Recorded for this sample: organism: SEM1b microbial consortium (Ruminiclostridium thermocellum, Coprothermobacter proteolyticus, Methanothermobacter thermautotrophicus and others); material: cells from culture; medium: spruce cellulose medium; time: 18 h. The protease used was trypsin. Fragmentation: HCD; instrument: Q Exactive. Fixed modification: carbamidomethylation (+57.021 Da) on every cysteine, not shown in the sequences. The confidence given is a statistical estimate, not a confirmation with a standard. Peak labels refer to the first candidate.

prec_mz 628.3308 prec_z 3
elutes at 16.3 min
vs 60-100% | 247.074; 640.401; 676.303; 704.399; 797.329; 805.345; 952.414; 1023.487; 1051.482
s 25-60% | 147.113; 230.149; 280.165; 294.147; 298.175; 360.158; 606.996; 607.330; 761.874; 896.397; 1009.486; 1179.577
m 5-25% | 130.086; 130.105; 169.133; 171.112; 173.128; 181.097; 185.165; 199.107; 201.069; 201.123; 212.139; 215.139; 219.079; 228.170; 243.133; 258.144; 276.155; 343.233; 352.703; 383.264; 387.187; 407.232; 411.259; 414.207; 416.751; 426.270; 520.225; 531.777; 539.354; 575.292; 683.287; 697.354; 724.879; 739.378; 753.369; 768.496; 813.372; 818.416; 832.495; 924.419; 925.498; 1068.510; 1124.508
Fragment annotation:
130.086: y(1)-NH3
147.113: y(1)
230.149: y(2)-CH4SO
280.165: int(PTV-H2O)
294.147: y(2)
298.175: int(PTV)
343.233: y(3)-CH4SO
352.703: y(6)++
407.232: y(3)
411.259: int(PTVI)
414.207: b(3)
416.751: y(7)++
426.270: int(VKPT)
606.996: parent-CH4SO+++
607.330: parent-CH4SO+++ isotope
640.401: y(6)-CH4SO
676.303: b(5)
704.399: y(6)
768.496: y(7)-CH4SO
805.345: b(6)
832.495: y(7)
924.419: a(7)
952.414: b(7)
1023.487: a(8)
1051.482: b(8)
1179.577: b(9)
Suggested sequence: RQEFDEFVKPTVIM[Oxidation]K
Confidence: near certain, 99%
Mods: oxidation on M14
Elemental formula: C85H135N21O25S
Monoisotopic mass: 1881.9659 Da
Precursor mass error: +2.5 ppm
Intensity explained: 56%
Cleavages seen: 9 of 14
Another precursor seems to contribute: MDLVNYDEEK (2+), giving b(2) 247.074, y(2) 276.155, b(3) 360.158, y(4) 520.225, y(5) 683.287, y(6) 797.329, y(7) 896.397, y(8) 1009.486, y(9) 1124.508